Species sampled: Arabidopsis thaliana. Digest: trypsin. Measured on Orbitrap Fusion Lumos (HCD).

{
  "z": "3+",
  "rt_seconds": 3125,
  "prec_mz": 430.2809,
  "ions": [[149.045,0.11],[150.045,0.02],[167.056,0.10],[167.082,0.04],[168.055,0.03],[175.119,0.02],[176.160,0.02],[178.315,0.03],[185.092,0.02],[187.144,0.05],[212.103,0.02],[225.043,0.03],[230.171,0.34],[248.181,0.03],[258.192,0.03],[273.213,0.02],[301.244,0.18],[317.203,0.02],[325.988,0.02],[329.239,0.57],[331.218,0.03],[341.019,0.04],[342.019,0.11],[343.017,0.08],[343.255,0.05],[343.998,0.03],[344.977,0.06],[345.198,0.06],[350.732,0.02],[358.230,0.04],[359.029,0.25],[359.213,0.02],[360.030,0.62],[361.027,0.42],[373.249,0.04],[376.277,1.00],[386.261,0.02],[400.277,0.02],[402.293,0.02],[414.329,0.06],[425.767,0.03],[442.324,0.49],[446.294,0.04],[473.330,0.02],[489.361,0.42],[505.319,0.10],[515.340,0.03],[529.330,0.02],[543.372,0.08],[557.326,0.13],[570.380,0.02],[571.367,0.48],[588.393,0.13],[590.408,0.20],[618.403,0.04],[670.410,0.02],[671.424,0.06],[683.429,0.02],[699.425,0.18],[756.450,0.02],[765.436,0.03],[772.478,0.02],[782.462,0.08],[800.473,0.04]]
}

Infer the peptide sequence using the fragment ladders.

The 3+ precursor ion, m/z 430.2809, has neutral mass 1287.821 Da.

y fragments, read from the C-terminus, starting with one water and one proton (19.018):
y1 376.277: +357.259 = K(+229.16)
y2 489.361: +113.084 = L/I
y3 590.408: +101.047 = T
MH+ exceeds the last y ion by 698.42, corresponding to a stretch that the mass alone does not identify

Take a proton (1.007) as the start and read the b series from the N-terminus:
b1 329.239: +328.232 = V with the terminal +229.16
b2 442.324: +113.085 = L/I
b3 571.367: +129.043 = E
b4 699.425: +128.058 = Q
b5 800.473: +101.048 = T
From the final b ion to the full peptide (MH+, water subtracted): 470.34 = a gap that could be K(+229.16) + L/I

With a calculated mass of 1287.817 Da, (+229.16)-VIEQTLK(+229.16) is the matched peptide. These steps cannot tell L from I.

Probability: 0.98
Peak annotations: 376.277 y1 | 489.361 y2 | 590.408 y3 | 329.239 b1 | 442.324 b2 | 571.367 b3 | 699.425 b4 | 800.473 b5 | 350.732 y4-H2O++ | 782.462 b5-H2O | 301.244 a1 | 414.329 a2 | 543.372 a3 | 772.478 a5 | 230.171 whole tag